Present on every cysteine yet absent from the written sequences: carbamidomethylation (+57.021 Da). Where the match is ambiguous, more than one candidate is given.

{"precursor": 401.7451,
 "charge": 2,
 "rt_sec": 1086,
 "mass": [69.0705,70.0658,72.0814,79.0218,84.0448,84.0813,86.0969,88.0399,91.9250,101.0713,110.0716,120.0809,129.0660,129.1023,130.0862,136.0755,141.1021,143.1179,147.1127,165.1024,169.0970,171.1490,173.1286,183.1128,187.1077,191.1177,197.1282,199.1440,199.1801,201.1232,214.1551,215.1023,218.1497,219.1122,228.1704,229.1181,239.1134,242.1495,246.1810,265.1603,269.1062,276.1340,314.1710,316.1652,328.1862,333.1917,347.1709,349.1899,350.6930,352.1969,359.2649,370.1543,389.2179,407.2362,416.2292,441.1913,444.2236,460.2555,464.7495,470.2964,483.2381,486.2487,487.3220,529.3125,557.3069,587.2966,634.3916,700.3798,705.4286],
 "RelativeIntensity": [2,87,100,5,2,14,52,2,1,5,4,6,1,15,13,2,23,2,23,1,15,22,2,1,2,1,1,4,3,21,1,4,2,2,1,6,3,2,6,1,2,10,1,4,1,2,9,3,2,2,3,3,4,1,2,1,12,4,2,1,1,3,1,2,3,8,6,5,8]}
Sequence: PAFQIVK
Confidence in the match: fairly high
Runners-up: KM[+15.9949]AIPVK [very low]
Mods: none | Elemental formula: C39H63N9O9 | Calculated monoisotopic mass: 801.4749 Da | Share of listed intensity explained: 77% | Cleavages seen: 6 of 6 | Neutral mass: 801.476 Da
Annotation, assuming the first:
70.07  P immonium
72.08  V immonium
84.04  Q-17 immonium
84.08  K-17 immonium
86.10  L/I immonium
101.07  Q immonium
120.08  F immonium
129.10  y1-18
130.09  y1-17
141.10  a2
147.11  y1
169.10  b2
191.12  int(AF-28)
214.16  int(QI-28)
219.11  int(AF)
228.17  y2-18
242.15  int(QI)
246.18  y2
276.13  int(FQ)
316.17  b3
347.17  int(AFQ)
359.26  y3
389.22  int(FQI)
416.23  a4
444.22  b4
460.26  int(AFQI)
470.30  y4-17
487.32  y4
529.31  a5
557.31  b5
634.39  y5
705.43  y6

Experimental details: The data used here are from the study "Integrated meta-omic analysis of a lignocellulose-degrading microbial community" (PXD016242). Digestion protease: trypsin. Spectra from Q Exactive, fragmentation method HCD.